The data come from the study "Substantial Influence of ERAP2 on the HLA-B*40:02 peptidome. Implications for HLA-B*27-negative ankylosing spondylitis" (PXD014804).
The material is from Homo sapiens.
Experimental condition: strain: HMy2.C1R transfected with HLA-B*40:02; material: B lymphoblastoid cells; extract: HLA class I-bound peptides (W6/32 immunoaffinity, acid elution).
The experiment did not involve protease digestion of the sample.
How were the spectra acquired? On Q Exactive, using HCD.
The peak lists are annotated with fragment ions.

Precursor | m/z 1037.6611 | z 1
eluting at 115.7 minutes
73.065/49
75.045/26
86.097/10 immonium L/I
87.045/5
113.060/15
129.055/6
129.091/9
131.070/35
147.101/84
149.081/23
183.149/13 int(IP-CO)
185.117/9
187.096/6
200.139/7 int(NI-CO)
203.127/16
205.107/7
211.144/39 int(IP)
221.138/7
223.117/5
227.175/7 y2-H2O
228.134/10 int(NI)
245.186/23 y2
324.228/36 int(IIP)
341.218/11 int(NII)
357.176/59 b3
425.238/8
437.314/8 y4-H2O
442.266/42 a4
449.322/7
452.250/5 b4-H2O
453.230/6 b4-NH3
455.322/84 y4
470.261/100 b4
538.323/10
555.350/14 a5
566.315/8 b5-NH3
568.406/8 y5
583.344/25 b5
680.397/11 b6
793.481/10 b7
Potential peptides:
1. IENIIPIII (0.99)
Modified residues: none
Formula: C50H88N10O13
Calculated monoisotopic mass: 1036.6532 Da
Intensity explained: 62%
Backbone bonds with an ion: 5 of 8
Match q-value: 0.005
Protein: Condensin-2 complex subunit D3 (NCAPD3, P42695)
Taxon: Homo sapiens
Observed mass: 1036.654 Da